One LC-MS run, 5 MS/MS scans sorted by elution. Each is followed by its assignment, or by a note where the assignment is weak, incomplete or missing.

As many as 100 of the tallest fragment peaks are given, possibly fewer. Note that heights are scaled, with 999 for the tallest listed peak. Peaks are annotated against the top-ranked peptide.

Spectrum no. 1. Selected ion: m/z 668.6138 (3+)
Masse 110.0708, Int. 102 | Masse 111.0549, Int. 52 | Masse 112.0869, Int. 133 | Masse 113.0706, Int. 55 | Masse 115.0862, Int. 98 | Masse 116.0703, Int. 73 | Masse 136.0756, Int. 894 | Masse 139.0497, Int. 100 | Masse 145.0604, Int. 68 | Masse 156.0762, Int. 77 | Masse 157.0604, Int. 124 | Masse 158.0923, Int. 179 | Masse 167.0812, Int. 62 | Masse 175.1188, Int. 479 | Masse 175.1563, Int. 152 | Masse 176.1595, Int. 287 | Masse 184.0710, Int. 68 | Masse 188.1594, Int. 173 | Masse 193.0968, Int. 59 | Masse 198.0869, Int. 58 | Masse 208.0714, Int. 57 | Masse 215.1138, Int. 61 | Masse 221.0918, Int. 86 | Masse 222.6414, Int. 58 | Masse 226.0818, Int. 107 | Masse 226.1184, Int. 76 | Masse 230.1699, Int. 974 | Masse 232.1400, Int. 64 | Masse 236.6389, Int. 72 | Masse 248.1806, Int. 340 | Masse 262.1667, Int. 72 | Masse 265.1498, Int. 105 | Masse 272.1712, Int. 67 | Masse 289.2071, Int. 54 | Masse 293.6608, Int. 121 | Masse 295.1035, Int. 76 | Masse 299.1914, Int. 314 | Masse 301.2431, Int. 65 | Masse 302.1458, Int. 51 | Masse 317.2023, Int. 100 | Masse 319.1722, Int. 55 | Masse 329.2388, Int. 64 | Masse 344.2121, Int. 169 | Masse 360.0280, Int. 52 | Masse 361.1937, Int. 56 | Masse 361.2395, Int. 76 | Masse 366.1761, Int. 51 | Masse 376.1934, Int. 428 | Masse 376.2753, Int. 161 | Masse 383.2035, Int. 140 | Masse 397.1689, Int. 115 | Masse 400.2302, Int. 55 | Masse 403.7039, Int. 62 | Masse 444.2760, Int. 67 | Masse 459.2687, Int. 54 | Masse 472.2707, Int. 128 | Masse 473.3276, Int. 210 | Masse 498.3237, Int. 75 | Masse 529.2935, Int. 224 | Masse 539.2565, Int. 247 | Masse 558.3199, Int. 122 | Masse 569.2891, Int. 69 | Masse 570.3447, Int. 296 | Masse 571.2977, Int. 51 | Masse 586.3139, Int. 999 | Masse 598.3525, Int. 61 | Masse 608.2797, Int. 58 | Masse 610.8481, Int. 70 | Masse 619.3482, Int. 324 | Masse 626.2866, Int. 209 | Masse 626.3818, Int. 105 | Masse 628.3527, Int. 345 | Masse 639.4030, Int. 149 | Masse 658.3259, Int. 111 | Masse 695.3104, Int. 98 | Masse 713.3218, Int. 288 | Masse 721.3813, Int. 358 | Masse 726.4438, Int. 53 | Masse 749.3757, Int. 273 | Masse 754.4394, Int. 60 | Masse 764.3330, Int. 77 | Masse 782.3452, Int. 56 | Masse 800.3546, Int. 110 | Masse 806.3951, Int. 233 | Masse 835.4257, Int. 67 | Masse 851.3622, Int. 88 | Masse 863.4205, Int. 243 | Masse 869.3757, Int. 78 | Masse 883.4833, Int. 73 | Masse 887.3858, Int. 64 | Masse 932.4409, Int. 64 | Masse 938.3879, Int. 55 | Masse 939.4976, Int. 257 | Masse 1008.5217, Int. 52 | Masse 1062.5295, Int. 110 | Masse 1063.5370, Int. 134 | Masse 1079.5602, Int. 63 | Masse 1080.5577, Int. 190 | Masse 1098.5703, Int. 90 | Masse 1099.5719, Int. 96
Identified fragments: 175.1188 -> y1 +R, 232.1400 -> y2 +G, 319.1722 -> y3 +S, 376.1934 -> y4 +G, 539.2565 -> y5 +Y, 626.2866 -> y6 +S, 713.3218 -> y7 +S, 800.3546 -> y8 +S, 887.3858 -> y9 +S, 344.2121 -> b1 +(+229.16)-N, 472.2707 -> b2 +Q, 529.2935 -> b3 +G, 586.3139 -> b4 +G, 749.3757 -> b5 +Y, 806.3951 -> b6 +G, 863.4205 -> b7 +G, 158.0923 -> y1-NH3, 215.1138 -> y2-NH3, 302.1458 -> y3-NH3, 608.2797 -> y6-H2O, 695.3104 -> y7-H2O, 782.3452 -> y8-H2O, 869.3757 -> y9-H2O, 569.2891 -> b4-NH3, 932.4409 -> b8-H2O, 444.2760 -> a2, 558.3199 -> a4, 721.3813 -> a5, 835.4257 -> a7, 112.0869 -> R-NH3 immonium, 136.0756 -> Y immonium, 230.1699 -> whole tag
Leading candidate: (+229.16)-NQGGYGGSS(+79.97)SSSSYGSGR
Assignment confidence: low
Other possibilities: (+229.16)-NQGGYGGS(+79.97)SSSSSYGSGR (very low); (+229.16)-NQGGYGGSSS(+79.97)SSSYGSGR (very low)

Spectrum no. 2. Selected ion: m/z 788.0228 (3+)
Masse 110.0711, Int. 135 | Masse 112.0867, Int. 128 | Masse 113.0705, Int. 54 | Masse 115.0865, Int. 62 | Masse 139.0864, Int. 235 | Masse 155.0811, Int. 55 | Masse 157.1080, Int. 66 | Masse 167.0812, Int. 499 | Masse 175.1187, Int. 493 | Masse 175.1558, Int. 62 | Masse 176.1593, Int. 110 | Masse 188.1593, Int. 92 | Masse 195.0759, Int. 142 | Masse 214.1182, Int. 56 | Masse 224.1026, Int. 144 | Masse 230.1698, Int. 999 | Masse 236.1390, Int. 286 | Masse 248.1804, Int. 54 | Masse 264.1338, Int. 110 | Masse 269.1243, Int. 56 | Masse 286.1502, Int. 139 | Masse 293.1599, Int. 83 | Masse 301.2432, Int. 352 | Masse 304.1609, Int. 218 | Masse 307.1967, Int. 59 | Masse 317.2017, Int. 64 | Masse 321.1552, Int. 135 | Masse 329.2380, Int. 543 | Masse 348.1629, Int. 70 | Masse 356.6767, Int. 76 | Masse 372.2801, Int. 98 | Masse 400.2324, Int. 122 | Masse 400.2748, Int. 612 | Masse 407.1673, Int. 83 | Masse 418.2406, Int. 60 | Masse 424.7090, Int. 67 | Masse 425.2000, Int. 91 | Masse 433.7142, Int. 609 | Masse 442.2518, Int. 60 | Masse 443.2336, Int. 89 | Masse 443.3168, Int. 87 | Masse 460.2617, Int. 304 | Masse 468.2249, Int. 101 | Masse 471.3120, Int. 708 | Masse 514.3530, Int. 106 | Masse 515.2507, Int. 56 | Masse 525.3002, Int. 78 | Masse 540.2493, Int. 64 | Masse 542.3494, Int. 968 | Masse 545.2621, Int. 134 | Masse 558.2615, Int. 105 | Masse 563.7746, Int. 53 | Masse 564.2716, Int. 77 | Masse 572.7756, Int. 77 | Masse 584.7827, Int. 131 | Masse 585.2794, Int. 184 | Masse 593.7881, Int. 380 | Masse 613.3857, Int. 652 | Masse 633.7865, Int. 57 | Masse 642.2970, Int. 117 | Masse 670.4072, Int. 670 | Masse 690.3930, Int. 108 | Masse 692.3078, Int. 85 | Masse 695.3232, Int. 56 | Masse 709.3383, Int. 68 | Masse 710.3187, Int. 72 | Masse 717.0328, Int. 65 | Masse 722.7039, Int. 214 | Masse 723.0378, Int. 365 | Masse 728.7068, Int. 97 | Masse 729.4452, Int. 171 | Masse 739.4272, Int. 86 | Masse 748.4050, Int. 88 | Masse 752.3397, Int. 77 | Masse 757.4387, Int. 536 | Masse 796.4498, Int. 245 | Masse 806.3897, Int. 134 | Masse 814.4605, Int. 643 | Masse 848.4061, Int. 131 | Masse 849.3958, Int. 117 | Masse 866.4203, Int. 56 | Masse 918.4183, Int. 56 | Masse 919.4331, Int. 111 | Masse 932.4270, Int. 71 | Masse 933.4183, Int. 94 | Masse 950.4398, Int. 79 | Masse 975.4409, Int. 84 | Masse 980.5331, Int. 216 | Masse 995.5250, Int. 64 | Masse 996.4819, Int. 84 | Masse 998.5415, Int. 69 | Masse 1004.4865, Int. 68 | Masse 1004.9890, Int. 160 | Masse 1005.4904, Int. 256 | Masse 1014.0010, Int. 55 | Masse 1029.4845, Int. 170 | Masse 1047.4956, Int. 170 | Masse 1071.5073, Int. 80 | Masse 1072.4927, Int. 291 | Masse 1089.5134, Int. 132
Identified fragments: 175.1187 -> y1 +R, 304.1609 -> y2 +E, 460.2617 -> y3 +R, 356.6767 -> y5++ +HD, 866.4203 -> y7 +PG, 433.7142 -> y7++, 329.2380 -> b1 +(+229.16)-V, 400.2748 -> b2 +A, 471.3120 -> b3 +A, 542.3494 -> b4 +A, 613.3857 -> b5 +A, 670.4072 -> b6 +G, 757.4387 -> b7 +S, 814.4605 -> b8 +G, 157.1080 -> y1-H2O, 286.1502 -> y2-H2O, 442.2518 -> y3-H2O, 443.2336 -> y3-NH3, 558.2615 -> y4-NH3, 695.3232 -> y5-NH3, 348.1629 -> y5-NH3++, 752.3397 -> y6-NH3, 848.4061 -> y7-H2O, 849.3958 -> y7-NH3, 424.7090 -> y7-H2O++, 425.2000 -> y7-NH3++, 468.2249 -> y8-H3PO4++, 1089.5134 -> y10-H3PO4, 545.2621 -> y10-H3PO4++, 593.7881 -> y11-H3PO4++, 739.4272 -> b7-H2O, 796.4498 -> b8-H2O, 980.5331 -> b10-H3PO4, 301.2432 -> a1, 372.2801 -> a2, 443.3168 -> a3, 514.3530 -> a4, 729.4452 -> a7, 155.0811 -> internal GP, 214.1182 -> internal AAA, 407.1673 -> internal PGHD, 692.3078 -> internal PGHDRE, 110.0711 -> H immonium, 112.0867 -> R-NH3 immonium, 230.1698 -> whole tag
Leading candidate: (+229.16)-VAAAAGSGPS(+79.97)PPGS(+79.97)PGHDRER
Assignment confidence: very high
Molecular formula: C89[13C]4H151N30[15N]O37P2
Theoretical neutral mass: 2361.0467 Da
Explained intensity: 65%
Backbone bonds with an ion: 13 of 20

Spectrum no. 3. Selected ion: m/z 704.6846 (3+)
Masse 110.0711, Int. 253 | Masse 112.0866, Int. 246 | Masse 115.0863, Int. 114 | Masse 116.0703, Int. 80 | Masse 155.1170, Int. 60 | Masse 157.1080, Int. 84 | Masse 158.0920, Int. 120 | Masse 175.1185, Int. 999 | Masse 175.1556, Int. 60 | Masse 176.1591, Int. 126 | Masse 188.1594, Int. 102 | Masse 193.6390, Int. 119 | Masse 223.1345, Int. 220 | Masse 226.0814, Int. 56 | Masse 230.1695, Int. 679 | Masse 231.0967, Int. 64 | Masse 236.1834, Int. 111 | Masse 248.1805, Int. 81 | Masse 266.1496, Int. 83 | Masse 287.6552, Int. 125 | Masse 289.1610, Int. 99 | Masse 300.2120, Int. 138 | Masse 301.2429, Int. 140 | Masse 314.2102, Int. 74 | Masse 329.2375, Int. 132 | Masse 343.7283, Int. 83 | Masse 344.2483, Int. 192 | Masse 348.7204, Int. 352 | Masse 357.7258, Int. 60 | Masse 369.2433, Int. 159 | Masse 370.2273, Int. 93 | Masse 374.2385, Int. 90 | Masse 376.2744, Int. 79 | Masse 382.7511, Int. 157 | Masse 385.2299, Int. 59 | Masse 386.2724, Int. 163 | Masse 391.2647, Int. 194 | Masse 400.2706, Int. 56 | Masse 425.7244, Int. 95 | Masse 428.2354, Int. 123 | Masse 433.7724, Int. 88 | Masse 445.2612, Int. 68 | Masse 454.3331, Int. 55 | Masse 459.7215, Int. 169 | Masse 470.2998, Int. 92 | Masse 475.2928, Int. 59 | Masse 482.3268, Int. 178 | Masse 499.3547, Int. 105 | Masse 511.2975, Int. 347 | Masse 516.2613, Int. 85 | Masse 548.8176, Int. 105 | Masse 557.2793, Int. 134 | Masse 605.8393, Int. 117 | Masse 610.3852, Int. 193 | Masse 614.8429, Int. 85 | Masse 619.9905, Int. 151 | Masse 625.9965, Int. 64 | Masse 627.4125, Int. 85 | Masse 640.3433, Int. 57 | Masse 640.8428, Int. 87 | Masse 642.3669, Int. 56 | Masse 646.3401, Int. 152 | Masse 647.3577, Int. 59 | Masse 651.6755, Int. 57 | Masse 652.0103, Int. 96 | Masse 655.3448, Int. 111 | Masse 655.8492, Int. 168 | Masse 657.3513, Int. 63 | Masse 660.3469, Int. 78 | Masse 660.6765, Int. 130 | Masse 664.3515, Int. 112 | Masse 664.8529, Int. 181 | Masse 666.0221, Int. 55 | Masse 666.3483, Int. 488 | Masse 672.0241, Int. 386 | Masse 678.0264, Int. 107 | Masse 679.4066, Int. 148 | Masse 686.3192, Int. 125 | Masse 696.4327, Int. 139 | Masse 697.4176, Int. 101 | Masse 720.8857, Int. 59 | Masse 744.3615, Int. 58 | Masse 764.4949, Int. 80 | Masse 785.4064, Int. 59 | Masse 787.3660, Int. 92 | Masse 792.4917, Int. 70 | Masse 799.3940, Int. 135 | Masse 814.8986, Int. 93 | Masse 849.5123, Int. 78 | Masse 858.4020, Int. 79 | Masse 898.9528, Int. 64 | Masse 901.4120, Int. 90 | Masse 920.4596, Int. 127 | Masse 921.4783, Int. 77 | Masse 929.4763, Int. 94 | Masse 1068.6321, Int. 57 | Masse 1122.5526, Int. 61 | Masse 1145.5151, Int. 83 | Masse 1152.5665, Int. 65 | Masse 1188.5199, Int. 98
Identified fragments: 175.1185 -> y1 +R, 445.2612 -> y3 +NR, 223.1345 -> y3++, 287.6552 -> y4++ +E, 459.7215 -> y7++ +NTE, 386.2724 -> b1 +(+229.16)-R, 193.6390 -> b1++, 499.3547 -> b2 +L, 627.4125 -> b3 +Q, 314.2102 -> b3++, 157.1080 -> y1-H2O, 158.0920 -> y1-NH3, 428.2354 -> y3-NH3, 557.2793 -> y4-NH3, 686.3192 -> y5-NH3, 787.3660 -> y6-NH3, 901.4120 -> y7-NH3, 1188.5199 -> y10-NH3, 814.8986 -> y14-H3PO4++, 482.3268 -> b2-NH3, 610.3852 -> b3-NH3, 696.4327 -> b4-H3PO4, 348.7204 -> b4-H3PO4++, 433.7724 -> b6-H3PO4++, 548.8176 -> b8-H3PO4++, 605.8393 -> b9-H3PO4++, 720.8857 -> b11-H3PO4++, 785.4064 -> b12-H3PO4++, 672.0241 -> p-H3PO4+++, 112.0866 -> R-NH3 immonium, 230.1695 -> whole tag
Leading candidate: (+229.16)-RLQS(+79.97)IGTENTEENRR
Assignment confidence: high
Molecular formula: C79[13C]4H144N28[15N]O33P
Theoretical neutral mass: 2111.0323 Da
Explained intensity: 43%
Backbone bonds with an ion: 7 of 14
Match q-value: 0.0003

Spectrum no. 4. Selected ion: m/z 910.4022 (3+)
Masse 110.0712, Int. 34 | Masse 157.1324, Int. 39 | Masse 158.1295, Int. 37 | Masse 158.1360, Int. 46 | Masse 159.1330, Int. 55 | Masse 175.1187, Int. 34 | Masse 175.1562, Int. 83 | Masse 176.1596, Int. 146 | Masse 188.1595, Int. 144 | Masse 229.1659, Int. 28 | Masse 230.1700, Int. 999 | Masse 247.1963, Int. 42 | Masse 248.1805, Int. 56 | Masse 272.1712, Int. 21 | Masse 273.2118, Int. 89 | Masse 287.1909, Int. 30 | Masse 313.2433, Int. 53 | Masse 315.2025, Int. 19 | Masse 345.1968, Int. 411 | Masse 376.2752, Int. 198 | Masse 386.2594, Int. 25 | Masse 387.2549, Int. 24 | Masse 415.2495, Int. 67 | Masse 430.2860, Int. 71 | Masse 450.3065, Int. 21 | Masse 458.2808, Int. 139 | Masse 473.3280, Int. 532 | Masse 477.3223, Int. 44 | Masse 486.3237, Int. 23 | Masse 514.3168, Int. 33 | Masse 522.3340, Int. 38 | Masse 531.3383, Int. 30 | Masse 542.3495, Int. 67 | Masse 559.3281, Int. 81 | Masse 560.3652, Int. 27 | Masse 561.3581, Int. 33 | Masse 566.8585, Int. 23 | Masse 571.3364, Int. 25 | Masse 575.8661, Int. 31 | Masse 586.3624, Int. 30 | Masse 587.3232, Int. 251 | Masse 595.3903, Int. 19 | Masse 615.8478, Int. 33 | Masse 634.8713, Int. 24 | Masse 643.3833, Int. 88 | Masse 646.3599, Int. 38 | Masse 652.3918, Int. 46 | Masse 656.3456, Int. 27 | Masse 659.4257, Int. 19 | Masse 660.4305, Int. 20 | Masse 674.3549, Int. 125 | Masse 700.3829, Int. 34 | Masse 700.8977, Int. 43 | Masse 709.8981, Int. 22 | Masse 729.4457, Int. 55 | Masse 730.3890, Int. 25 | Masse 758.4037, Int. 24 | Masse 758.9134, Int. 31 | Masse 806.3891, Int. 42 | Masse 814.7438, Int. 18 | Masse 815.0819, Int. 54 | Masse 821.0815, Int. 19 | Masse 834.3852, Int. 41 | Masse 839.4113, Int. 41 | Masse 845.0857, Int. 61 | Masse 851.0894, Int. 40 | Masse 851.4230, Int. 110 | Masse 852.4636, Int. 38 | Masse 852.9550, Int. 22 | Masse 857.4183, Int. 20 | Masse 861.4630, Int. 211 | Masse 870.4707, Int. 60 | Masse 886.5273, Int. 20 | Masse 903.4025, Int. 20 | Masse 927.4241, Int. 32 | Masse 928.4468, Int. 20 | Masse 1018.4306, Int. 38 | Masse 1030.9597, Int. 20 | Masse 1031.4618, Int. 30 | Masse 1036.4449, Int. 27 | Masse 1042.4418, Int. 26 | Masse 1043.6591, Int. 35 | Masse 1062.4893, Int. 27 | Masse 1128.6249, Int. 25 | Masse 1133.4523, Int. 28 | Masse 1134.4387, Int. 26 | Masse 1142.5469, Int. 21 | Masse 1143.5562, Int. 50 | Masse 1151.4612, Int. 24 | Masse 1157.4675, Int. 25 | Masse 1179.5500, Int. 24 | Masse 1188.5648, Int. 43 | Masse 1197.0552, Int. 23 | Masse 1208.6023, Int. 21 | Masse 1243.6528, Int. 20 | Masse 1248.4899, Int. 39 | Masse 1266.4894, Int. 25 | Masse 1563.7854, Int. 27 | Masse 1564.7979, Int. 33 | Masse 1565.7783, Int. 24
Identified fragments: 376.2752 -> y1 +K(+229.16), 473.3280 -> y2 +P, 345.1968 -> b1 +(+229.16)-D, 458.2808 -> b2 +L, 587.3232 -> b3 +E, 674.3549 -> b4 +S, 834.3852 -> b5 +C(+57.02), 542.3495 -> y3-H3PO4, 450.3065 -> y4-H3PO4++, 1043.6591 -> y6-H3PO4, 522.3340 -> y6-H3PO4++, 586.3624 -> y7-H3PO4++, 643.3833 -> y8-H3PO4++, 700.8977 -> y9-H3PO4++, 758.4037 -> y10-H3PO4++, 656.3456 -> b4-H2O, 903.4025 -> b6-H3PO4, 1018.4306 -> b7-H3PO4, 1133.4523 -> b8-H3PO4, 1248.4899 -> b9-H3PO4, 1036.4449 -> b14-H2O++, 430.2860 -> a2, 559.3281 -> a3, 646.3599 -> a4, 806.3891 -> a5, 230.1700 -> whole tag
Leading candidate: (+229.16)-DLESC(+57.02)S(+79.97)DDDNQGSK(+229.16)S(+79.97)PK(+229.16)
Assignment confidence: high
Other possibilities: (+229.16)-DLESC(+57.02)S(+79.97)DDDNQGS(+79.97)K(+229.16)SPK(+229.16) (very low)
Molecular formula: C96[13C]12H178N25[15N]3O47P2S
Theoretical neutral mass: 2728.1909 Da
Explained intensity: 54%
Backbone bonds with an ion: 7 of 16

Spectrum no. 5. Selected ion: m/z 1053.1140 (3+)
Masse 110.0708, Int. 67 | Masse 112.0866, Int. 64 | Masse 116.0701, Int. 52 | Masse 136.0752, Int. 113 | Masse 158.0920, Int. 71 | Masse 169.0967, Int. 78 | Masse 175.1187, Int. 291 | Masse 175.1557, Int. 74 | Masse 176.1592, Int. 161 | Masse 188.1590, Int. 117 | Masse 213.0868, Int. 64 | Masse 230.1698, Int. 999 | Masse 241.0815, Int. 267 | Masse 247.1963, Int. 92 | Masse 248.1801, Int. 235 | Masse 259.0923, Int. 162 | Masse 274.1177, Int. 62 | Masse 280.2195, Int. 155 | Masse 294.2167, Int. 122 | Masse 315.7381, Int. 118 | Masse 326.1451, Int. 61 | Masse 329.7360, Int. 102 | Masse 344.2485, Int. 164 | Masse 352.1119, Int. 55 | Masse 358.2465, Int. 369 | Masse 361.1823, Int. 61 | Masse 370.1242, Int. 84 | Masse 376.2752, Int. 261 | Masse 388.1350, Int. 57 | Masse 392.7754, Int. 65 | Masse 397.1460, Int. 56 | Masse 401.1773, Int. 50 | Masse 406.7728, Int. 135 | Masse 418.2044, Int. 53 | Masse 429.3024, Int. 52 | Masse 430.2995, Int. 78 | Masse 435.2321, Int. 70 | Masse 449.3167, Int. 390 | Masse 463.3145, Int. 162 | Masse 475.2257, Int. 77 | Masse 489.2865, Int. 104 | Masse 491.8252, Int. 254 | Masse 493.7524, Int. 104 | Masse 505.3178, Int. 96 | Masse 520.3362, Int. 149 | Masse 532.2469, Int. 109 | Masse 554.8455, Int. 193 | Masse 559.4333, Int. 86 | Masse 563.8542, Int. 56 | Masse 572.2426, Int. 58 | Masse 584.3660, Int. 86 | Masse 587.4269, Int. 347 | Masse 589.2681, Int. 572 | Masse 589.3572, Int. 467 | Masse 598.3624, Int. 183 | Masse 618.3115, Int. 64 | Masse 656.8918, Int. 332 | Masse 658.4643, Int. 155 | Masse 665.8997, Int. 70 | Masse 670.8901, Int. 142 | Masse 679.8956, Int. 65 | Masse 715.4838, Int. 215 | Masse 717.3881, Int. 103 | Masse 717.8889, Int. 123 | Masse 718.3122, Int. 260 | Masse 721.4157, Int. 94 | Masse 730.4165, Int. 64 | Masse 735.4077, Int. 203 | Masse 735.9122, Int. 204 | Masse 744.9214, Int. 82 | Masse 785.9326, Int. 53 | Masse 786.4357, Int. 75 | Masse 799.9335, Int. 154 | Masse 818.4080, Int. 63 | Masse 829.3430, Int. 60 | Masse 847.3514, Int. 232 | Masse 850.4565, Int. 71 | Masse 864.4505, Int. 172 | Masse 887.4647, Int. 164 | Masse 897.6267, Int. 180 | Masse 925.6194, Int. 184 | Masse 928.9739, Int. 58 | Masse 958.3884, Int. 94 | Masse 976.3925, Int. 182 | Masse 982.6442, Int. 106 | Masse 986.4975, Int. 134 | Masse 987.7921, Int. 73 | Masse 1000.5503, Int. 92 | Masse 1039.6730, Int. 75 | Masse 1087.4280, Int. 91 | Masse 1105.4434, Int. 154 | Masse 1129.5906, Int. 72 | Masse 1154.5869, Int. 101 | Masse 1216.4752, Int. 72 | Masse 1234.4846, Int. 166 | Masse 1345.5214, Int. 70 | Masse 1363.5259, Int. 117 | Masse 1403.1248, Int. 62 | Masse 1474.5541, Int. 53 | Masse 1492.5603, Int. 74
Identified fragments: 175.1187 -> y1 +R, 361.1823 -> y3 +GE, 418.2044 -> y4 +G, 475.2257 -> y5 +G, 532.2469 -> y6 +G, 589.2681 -> y7 +G, 718.3122 -> y8 +E, 847.3514 -> y9 +E, 976.3925 -> y10 +E, 1105.4434 -> y11 +E, 1234.4846 -> y12 +E, 1363.5259 -> y13 +E, 1492.5603 -> y14 +E, 587.4269 -> b1 +(+229.16)-K(+229.16), 294.2167 -> b1++, 658.4643 -> b2 +A, 329.7360 -> b2++, 715.4838 -> b3 +G, 358.2465 -> b3++, 406.7728 -> b4++ +P, 925.6194 -> b5 +L, 463.3145 -> b5++, 982.6442 -> b6 +G, 491.8252 -> b6++, 1039.6730 -> b7 +G, 520.3362 -> b7++, 158.0920 -> y1-NH3, 401.1773 -> y4-NH3, 572.2426 -> y7-NH3, 829.3430 -> y9-H2O, 958.3884 -> y10-H2O, 1087.4280 -> y11-H2O, 1216.4752 -> y12-H2O, 1345.5214 -> y13-H2O, 1474.5541 -> y14-H2O, 554.8455 -> b8-H3PO4++, 598.3624 -> b9-H3PO4++, 559.4333 -> a1, 897.6267 -> a5, 241.0815 -> internal EE-H2O, 259.0923 -> internal EE, 370.1242 -> internal EEE-H2O, 388.1350 -> internal EEE, 112.0866 -> R-NH3 immonium, 136.0752 -> Y immonium, 230.1698 -> whole tag
Leading candidate: (+229.16)-K(+229.16)AGPLGGS(+79.97)SY(+79.97)EEEEEEEEGGGGGER
Assignment confidence: low
Other possibilities: (+229.16)-K(+229.16)AGPLGGSS(+79.97)Y(+79.97)EEEEEEEEGGGGGER (low); (+229.16)-K(+229.16)AGPLGGS(+79.97)S(+79.97)YEEEEEEEEGGGGGER (very low)

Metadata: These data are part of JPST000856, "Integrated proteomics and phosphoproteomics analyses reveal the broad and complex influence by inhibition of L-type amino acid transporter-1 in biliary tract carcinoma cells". The sample was taken from Homo sapiens. Experimental condition: strain: KKU-213; material: biliary tract cancer cells; extract: IMAC phosphopeptide enrichment. Digested with trypsin. Data acquired on Q Exactive.